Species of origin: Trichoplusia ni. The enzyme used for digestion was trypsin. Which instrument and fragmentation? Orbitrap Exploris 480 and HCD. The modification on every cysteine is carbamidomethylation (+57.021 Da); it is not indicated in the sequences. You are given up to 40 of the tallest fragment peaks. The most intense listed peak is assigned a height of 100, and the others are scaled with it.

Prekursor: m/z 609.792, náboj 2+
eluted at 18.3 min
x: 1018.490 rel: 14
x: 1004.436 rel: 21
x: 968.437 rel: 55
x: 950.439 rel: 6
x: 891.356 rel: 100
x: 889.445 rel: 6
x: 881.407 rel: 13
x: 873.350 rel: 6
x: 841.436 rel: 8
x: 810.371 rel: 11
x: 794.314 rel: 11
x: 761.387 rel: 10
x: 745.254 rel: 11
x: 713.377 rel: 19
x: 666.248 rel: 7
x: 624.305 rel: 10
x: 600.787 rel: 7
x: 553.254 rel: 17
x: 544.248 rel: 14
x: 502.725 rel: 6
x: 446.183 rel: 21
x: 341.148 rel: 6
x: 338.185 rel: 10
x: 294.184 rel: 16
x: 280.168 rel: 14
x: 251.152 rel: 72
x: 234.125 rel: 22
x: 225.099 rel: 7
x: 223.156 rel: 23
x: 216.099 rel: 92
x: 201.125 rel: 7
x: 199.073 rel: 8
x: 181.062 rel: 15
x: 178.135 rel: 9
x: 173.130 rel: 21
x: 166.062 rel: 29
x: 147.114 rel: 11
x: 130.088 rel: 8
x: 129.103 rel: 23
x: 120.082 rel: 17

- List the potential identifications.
  1) LHSAGESNEFK	99%

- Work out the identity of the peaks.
  * 216.099 = internal SAG
* 251.152 = b(2)
* 968.437 = y(9)
* 129.103 = y(1)-H2O
* 223.156 = a(2)
* 120.082 = imm(F)
* 553.254 = y(10)++
* 294.184 = y(2)
* 544.248 = y(10)-H2O++
* 881.407 = y(8)
* 810.371 = y(7)
* 147.114 = y(1)
* 624.305 = y(5)
* 338.185 = b(3)
* 130.088 = y(1)-NH3
* 600.787 = p-H2O++

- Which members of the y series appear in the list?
  y1, y2, y5, y7, y8, y9 and y10.

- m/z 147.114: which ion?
  m/z 147.114 is assigned as y(1), that is, the last residue (K), charge 1+.